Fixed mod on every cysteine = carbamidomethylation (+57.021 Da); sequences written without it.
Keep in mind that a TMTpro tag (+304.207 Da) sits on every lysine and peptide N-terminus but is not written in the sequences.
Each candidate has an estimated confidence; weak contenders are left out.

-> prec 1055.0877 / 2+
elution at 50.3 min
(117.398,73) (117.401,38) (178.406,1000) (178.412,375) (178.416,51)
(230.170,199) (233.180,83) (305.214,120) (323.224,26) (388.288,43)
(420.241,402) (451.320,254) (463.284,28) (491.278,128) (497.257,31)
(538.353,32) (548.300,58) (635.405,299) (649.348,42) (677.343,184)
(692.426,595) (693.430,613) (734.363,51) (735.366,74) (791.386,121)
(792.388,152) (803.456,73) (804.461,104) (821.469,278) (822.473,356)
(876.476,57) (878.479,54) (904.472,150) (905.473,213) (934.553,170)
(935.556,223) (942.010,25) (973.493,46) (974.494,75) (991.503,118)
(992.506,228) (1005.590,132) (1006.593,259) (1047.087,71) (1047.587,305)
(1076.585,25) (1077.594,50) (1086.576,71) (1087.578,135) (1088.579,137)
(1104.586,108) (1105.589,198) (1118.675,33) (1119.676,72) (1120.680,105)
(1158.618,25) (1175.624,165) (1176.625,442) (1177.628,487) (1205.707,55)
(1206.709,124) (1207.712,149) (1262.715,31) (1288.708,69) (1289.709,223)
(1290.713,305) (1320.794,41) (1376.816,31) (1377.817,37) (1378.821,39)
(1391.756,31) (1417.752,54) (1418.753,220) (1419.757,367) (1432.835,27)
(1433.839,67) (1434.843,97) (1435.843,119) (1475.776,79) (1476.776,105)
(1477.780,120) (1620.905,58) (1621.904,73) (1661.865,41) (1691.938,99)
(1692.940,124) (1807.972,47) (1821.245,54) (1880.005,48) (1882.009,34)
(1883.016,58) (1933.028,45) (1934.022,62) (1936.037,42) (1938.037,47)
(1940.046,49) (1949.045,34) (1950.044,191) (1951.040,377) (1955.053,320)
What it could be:
#1 DAGEGGLSLAIEGPSK [0.99]
Elemental formula: C79[13C]14H155N19[15N]4O31; Backbone bonds with an ion: 15 of 15; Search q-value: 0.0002; Residues whose order the peaks leave open: none
Ions assigned: y4 (692.43) | b1 (420.24) | y3 (635.41) | y5 (821.47) | y1 (451.32) | b4 (677.34) | y6 (934.55) | b10 (1175.62) | b7 (904.47) | y7 (1005.59) | b2 (491.28) | b6 (791.39) | intact tag (305.21) | b8 (991.50) | b9 (1104.59) | y5-H2O (803.46) | b9-H2O (1086.58) | b11 (1288.71) | b3 (548.30) | a7 (876.48) | y9 (1205.71) | b12 (1417.75) | b5 (734.36) | b8-H2O (973.49) | a4 (649.35) | y8 (1118.68) | y2 (538.35) | a2 (463.28) | y12 (1432.84) | a9 (1076.59)

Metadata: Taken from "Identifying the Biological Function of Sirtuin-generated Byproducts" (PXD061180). The sample analysed here came from Homo sapiens. Sample conditions: strain: HCT116; material: cell lysate; extract: soluble fraction after 48-58 °C heat gradient; multiplexed treatments: water control, O-acetyl-ADP-ribose, ADP-ribose, nicotinamide, NAD, AMP (1 mM each). Digestion: trypsin. Fragmentation: HCD; instrument: Orbitrap Fusion Lumos.